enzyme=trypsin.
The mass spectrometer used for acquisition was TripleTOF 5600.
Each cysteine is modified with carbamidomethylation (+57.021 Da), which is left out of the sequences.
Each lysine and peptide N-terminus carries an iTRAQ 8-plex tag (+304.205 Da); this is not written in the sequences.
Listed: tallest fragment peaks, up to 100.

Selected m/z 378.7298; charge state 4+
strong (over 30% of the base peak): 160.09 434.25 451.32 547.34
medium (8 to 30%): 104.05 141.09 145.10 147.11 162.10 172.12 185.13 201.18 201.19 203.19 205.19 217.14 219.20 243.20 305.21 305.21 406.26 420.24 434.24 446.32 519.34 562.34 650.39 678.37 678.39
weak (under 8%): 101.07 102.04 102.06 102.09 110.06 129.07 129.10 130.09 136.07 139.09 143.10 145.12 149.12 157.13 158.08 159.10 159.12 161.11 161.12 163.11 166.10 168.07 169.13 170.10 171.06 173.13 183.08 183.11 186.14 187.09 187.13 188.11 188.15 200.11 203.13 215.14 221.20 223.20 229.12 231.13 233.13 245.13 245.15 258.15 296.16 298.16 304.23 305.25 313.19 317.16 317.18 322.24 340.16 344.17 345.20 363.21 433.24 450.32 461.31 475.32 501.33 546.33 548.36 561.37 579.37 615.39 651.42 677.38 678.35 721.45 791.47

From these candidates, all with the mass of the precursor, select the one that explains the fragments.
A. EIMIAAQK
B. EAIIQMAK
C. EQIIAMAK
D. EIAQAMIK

A, that is, EIMIAAQK. In terms of matched b and y ions, the counts are 7 for A, 2 for B, 2 for C and 3 for D.

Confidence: 99%
Assignments: b1 = 434.25, b2 = 547.34, y1 = 451.32, intact tag = 305.21, b3 = 678.37, y2-NH3 = 562.34, imm. M = 104.05, a2 = 519.34, a1 = 406.26, y4 = 721.45, y2 = 579.37, imm. Q = 101.07, b4 = 791.47